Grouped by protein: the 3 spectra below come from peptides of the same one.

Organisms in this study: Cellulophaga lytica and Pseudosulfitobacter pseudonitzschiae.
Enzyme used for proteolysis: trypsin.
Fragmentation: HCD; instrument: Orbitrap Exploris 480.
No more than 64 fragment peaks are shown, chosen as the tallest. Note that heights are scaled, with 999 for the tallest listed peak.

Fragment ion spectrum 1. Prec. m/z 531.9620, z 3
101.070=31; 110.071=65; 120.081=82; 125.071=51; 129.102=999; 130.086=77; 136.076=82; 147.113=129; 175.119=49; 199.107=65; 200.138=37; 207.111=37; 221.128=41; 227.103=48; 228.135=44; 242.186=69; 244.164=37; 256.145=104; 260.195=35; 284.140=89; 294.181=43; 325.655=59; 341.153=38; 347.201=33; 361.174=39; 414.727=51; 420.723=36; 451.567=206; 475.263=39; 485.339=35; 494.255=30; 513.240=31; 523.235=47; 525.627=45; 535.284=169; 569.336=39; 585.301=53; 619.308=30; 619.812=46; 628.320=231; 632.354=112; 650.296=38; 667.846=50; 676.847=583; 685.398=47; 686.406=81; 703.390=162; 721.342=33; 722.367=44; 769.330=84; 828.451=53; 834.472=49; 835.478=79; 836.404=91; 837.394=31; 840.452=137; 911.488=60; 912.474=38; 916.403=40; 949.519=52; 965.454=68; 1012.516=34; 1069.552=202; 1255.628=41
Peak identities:
y(1) +R 175.119
y(3) +TA 347.201
y(5) +VW 632.354
y(6) +A 703.390
y(7) +H 840.452
y(7)++ 420.723
y(8) +A 911.488
y(9) +T 1012.516
y(10) +G 1069.552
y(10)++ 535.284
y(11) +W 1255.628
y(11)++ 628.320
y(12)++ +P 676.847
y(12)+++ 451.567
b(2) +LK 242.186
y(11)-H2O++ 619.308
y(11)-NH3++ 619.812
y(12)-H2O++ 667.846
int. HAVW 494.255
imm(H) 110.071
Best match: LKPWGTAHAVWTAR
Confidence in the match: 0.99

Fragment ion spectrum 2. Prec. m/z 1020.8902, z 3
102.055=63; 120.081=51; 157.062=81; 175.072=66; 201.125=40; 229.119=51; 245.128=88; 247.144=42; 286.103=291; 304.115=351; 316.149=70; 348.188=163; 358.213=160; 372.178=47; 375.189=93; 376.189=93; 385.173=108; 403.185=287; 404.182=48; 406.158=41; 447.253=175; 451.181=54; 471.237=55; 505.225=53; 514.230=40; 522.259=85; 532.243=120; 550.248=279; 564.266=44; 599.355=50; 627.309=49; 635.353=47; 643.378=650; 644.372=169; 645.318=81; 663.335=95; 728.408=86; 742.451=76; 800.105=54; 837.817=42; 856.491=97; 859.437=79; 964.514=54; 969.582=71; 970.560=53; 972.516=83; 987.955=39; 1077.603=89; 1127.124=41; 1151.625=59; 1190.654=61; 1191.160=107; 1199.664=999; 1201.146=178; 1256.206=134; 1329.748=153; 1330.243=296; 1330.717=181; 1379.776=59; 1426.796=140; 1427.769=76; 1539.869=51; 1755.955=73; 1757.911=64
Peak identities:
y(3) +NSK 348.188
y(4) +V 447.253
y(6) +PV 643.378
y(7) +V 742.451
y(8) +N 856.491
y(9) +L 969.582
y(13) 1426.796
y(14) +I 1539.869
y(17)++ +QEM 964.514
y(19)++ +II 1077.603
y(21)++ +PF 1199.664
y(22)++ +L 1256.206
y(23)++ +F 1329.748
b(2) +SS 175.072
b(3) +E 304.115
b(4) +V 403.185
b(5) +F 550.248
b(6) +L 663.335
y(21)-H2O++ 1190.654
y(21)-NH3++ 1191.160
b(2)-H2O 157.062
b(3)-H2O 286.103
b(4)-H2O 385.173
b(5)-H2O 532.243
b(6)-H2O 645.318
b(21)-NH3++ 1201.146
a(4) 375.189
a(5) 522.259
int. IS 201.125
int. EV 229.119
int. PF 245.128
int. VF 247.144
int. SEV 316.149
int. FLP 358.213
int. EVF 376.189
int. PFIIQ 599.355
imm(E) 102.055
imm(F) 120.081
y(23)++ 13C 1330.243
Best match: SSEVFLPFIIQEMISNQKLNVPVVNSK
Confidence in the match: 0.99

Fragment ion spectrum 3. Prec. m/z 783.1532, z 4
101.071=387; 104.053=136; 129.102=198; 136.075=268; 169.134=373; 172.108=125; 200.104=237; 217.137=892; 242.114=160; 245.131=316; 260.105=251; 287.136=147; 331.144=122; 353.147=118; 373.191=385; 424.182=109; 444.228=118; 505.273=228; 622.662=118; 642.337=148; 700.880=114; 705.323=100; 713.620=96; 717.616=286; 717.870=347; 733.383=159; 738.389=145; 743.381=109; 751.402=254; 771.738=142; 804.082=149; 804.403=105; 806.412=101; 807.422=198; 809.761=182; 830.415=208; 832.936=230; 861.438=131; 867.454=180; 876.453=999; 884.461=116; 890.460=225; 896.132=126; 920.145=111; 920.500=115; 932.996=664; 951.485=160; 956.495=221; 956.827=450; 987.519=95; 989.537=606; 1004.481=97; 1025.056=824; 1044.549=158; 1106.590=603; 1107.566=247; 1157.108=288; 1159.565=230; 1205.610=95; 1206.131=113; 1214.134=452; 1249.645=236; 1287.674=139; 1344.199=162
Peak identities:
y(5) 505.273
y(6) +H 642.337
y(7) +T 743.381
y(8) +S 830.415
y(10) +TL 1044.549
y(11) +D 1159.565
y(12) +K 1287.674
y(13)++ +L 700.880
y(14)++ +T 751.402
y(15)++ +Y 832.936
y(16)++ +S 876.453
y(17)++ +I 932.996
y(18)++ +L 989.537
y(19)++ +A 1025.056
y(20)++ +Y 1106.590
y(21)++ +T 1157.108
y(21)+++ 771.738
y(22)++ +N 1214.134
y(22)+++ 809.761
y(23)++ +A 1249.645
y(25)+++ +ST 896.132
b(2) +IM 245.131
b(3) +Q 373.191
b(4) +A 444.228
b(27)+++ 956.827
y(3)-H2O++ 172.108
y(16)-H2O++ 867.454
y(22)-NH3++ 1205.610
a(2) 217.137
int. QA 200.104
int. MQ 260.105
int. QAS 287.136
int. MQA 331.144
imm(Q) 101.071
imm(M) 104.053
imm(Y) 136.075
Best match: IMQASTANTYALISYTLKDTLSTHGSVSR
Confidence in the match: 0.99

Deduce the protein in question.
Nucleotidyl transferase domain-containing protein (Celly_0866, F0RD11, Cellulophaga lytica).

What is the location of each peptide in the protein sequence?
LKPWGTAHAVWTAR (93-106), IMQASTANTYALISYTLKDTLSTHGSVSR (133-161), SSEVFLPFIIQEMISNQKLNVPVVNSK (233-259).

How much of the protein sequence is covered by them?
70 of 295 residues (24%).